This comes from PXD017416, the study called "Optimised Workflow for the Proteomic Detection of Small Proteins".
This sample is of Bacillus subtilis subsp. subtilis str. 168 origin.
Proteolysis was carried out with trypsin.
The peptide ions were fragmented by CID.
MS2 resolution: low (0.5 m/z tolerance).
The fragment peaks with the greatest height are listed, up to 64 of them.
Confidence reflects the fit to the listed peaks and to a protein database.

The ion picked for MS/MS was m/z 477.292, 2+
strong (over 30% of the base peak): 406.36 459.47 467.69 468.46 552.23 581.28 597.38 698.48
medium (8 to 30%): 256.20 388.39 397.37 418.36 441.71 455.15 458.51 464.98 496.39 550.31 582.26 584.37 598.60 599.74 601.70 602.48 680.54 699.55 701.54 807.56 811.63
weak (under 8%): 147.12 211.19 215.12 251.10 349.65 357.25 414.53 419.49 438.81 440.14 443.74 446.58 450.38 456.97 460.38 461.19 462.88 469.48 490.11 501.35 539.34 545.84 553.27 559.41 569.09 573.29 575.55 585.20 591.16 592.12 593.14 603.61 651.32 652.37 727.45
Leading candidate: AAITTVLHK
Posterior probability: 99%
Chemical formula: C43H76N12O12
Calculated monoisotopic mass: 952.5706 Da
Intensity explained: 41%
Bonds covered: 6 of 8
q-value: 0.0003
Neutral mass: 952.569 Da
Cleavage: one end was not made by the enzyme
Order taken from the database: L7-H8
Labelled peaks: 147.12 -> y1 | 397.37 -> y3 | 496.39 -> y4 | 597.38 -> y5 | 698.48 -> y6 | 811.63 -> y7 | 406.36 -> y7²⁺ | 256.20 -> b3 | 357.25 -> b4 | 807.56 -> b8 | 680.54 -> y6-H2O | 539.34 -> b6-H2O | 468.46 -> prec-H2O²⁺ | 699.55 -> y6 13C